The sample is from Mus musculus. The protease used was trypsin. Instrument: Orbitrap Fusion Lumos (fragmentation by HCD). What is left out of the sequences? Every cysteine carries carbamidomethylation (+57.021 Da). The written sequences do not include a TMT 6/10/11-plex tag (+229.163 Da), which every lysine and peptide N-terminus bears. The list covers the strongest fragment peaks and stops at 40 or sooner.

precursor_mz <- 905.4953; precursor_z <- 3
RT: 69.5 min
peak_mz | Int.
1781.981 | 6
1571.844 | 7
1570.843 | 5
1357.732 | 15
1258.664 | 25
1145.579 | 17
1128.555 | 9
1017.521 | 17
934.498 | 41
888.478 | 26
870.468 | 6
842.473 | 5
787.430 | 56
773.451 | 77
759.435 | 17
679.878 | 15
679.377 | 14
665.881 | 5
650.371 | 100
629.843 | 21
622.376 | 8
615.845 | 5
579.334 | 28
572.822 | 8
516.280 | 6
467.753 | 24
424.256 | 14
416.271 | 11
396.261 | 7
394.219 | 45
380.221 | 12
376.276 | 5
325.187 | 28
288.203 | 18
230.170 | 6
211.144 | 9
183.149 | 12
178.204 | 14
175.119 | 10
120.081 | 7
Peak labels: Imm-F 120.081 | y1 175.119 | int PI-28 183.149 | int PI 211.144 | intact tag 230.170 | y2 288.203 | int PIN 325.187 | b5^2 394.219 | b2 416.271 | int PINV 424.256 | b6^2 467.753 | b7^2 516.280 | b8^2 572.822 | b3 579.334 | a4 622.376 | b9^2 629.843 | b4 650.371 | b10^2 679.377 | b10^2 iso1 679.878 | a5 759.435 | y7 773.451 | b5 787.430 | y15^2 842.473 | y8-18 870.468 | y8 888.478 | b6 934.498 | y9 1017.521 | y10-17 1128.555 | y10 1145.579 | precursor^2 1357.732 | y14 1570.843 | y14 iso1 1571.844
Peptide matches:
1. SVYAHFPINVVIQEN[Deamidated]GSLVEIR (99%)
Mods: deamidation on N15 | Precursor error: -0.0 ppm | Explained intensity: 90% | Neutral mass: 2713.464 Da | Stretches of unproven order: S1-V2, V11-I12, G16-E20